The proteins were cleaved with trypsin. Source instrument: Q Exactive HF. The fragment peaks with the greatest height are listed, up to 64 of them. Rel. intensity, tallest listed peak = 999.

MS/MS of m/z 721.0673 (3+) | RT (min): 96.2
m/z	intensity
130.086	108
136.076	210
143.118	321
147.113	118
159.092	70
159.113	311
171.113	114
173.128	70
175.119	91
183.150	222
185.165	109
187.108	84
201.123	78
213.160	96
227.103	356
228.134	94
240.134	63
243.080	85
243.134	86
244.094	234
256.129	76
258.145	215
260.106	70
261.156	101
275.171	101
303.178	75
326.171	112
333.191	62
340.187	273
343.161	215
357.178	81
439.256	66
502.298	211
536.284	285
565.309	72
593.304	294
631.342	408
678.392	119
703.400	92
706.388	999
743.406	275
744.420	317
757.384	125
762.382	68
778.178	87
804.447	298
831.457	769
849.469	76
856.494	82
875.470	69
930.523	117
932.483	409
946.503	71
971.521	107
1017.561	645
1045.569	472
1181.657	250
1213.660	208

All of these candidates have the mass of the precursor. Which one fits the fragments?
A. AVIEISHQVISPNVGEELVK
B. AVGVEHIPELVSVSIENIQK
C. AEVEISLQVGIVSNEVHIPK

Answer: B, AVGVEHIPELVSVSIENIQK. Matching the b and y ions to the spectrum gives 6 for A, 14 for B and 2 for C.

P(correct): 0.99
Peaks accounted for: 130.086 y1-NH3 | 143.118 a2 | 147.113 y1 | 159.113 VS-CO internal | 171.113 b2 | 173.128 SI-CO internal | 185.165 LV-CO internal | 187.108 VS internal | 201.123 SI internal | 213.160 LV internal | 227.103 PE internal | 228.134 b3 | 243.134 EL internal | 244.094 EN internal | 258.145 y2-NH3 | 275.171 y2 | 340.187 IPE internal | 357.178 IEN internal | 439.256 PELV internal | 502.298 y4 | 565.309 a6 | 593.304 b6 | 631.342 y5 | 678.392 a7 | 706.388 b7 | 744.420 y6 | 831.457 y7 | 930.523 y8 | 932.483 b9 | 1017.561 y9 | 1045.569 b10 | 1213.660 b12-H2O
Probably co-isolated: VC[+57.0215]PIDLPVVDWK, 2+, precursor 720.88. Ions: 260.106 b2 | 333.191 y2 | 743.406 y6 | 856.494 y7 | 971.521 y8 | 1181.657 y10